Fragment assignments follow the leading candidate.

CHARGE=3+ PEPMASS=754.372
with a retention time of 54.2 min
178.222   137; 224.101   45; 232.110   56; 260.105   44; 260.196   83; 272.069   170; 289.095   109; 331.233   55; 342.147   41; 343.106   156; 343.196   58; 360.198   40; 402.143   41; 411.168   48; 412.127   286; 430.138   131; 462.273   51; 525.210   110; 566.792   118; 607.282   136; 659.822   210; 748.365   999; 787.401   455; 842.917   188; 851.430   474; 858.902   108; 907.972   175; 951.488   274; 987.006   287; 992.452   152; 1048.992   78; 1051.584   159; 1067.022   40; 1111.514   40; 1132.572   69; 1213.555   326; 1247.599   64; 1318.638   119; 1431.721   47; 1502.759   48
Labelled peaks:
* 260.20 = y2+
* 331.23 = y3+
* 462.27 = y4+
* 1132.57 = y10+
* 566.79 = y10++
* 1247.60 = y11+
* 1318.64 = y12+
* 659.82 = y12++
* 1431.72 = y13+
* 1502.76 = y14+
* 787.40 = y15++
* 851.43 = y16++
* 907.97 = y17++
* 951.49 = y18++
* 987.01 = y19++
* 1067.02 = y20++
* 289.10 = b2+
* 842.92 = y16-NH3++
* 272.07 = b2-NH3+
* 343.11 = b3-NH3+
* 430.14 = b4-NH3+
* 1111.51 = b11-H2O+
* 992.45 = b19-H2O++
* 1048.99 = b20-H2O++
* 748.37 = precursor-H2O+++
Candidate sequences: {"QC[Carbamidomethyl]ASLQAAIADAEQRGEMALK": "secure"}
PTMs: carbamidomethylation on C2
Chemical formula: C92H157N29O33S2
Intensity explained: 74%
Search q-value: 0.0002
Observed mass: 2260.094 Da
Order taken from the database: A12-E17, L20-K21

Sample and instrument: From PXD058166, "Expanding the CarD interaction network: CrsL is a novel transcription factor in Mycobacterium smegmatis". In terms of species, the sample is from Mycolicibacterium smegmatis. The sample: material: cells; genotype: CarD-FLAG; treatment: anhydrotetracycline induction; dose: 1 ng/mL anhydrotetracycline; time: exponential phase (6 h); medium: Middlebrook 7H9 with 0.2% glycerol and 0.05% Tween 80; extract: anti-FLAG immunoprecipitation eluate. Proteolysis: trypsin. Note that the data were acquired on Orbitrap Fusion Lumos with HCD fragmentation.